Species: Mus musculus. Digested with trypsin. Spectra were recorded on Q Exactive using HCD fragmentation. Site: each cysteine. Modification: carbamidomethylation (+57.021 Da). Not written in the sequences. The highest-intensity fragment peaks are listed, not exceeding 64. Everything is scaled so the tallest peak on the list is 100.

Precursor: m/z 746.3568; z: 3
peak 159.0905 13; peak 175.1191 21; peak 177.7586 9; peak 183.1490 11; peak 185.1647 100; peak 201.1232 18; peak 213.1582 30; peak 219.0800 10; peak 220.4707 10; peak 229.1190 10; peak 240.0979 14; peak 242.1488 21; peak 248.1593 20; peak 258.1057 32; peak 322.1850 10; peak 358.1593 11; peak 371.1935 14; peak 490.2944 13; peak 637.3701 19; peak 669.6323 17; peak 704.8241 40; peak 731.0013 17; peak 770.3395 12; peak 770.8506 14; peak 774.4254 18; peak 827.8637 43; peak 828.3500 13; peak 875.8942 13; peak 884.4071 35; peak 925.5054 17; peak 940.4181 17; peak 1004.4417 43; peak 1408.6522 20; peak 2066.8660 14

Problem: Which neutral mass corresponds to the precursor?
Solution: 2236.049 Da, the result of (m/z minus 1.00728) times 3.

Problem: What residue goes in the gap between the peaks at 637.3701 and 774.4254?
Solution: The gap comes to 137.0553. The residue that fits is histidine (H), residue mass 137.0589.

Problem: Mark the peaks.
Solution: 248.1593 is y2, 490.2944 is y3, 637.3701 is y4, 774.4254 is y5, 1408.6522 is y10, 704.8241 is y10(2+), 770.3395 is y11(2+), 827.8637 is y12(2+), 884.4071 is y13(2+), 213.1582 is b2, 875.8942 is y13-NH3(2+), 940.4181 is y14-NH3(2+), 1004.4417 is y15-NH3(2+), 185.1647 is a2, 201.1232 is int(LD-CO), 229.1190 is int(LD), 240.0979 is int(QE-H2O), 242.1488 is int(LQ), 258.1057 is int(QE), 358.1593 is int(ELD), 371.1935 is int(LQE)

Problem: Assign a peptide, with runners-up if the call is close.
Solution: VLQELDMNDFEEHFK[GG]TK, probability 0.95

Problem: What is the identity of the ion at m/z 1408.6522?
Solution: m/z 1408.6522 is identified as y10, representing the last 10 residues (NDFEEHFKTK), charge 1+.